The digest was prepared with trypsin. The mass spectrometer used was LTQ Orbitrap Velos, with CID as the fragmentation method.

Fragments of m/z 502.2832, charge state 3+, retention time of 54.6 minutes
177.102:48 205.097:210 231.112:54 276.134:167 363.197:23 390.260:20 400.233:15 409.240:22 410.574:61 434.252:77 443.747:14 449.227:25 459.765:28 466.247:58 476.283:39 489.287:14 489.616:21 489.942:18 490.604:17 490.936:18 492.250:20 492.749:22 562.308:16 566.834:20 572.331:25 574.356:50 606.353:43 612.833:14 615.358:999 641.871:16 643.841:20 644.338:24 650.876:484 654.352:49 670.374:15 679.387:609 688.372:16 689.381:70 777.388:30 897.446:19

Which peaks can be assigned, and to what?
| m/z | ion |
|---|---|
| 177.102 | a2 |
| 205.097 | b2 |
| 276.134 | b3 |
| 400.233 | y8-H2O++ |
| 409.240 | y8++ |
| 410.574 | y12+++ |
| 434.252 | y13+++ |
| 459.765 | y9++ |
| 466.247 | b9++ |
| 566.834 | y11++ |
| 574.356 | y6 |
| 606.353 | y12-H2O++ |
| 615.358 | y12++ |
| 641.871 | y13-H2O++ |
| 650.876 | y13++ |
| 679.387 | y14++ |
| 688.372 | b7 |
| 689.381 | y7 |

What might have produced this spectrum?
FGAPTITKDGVTVAK 99%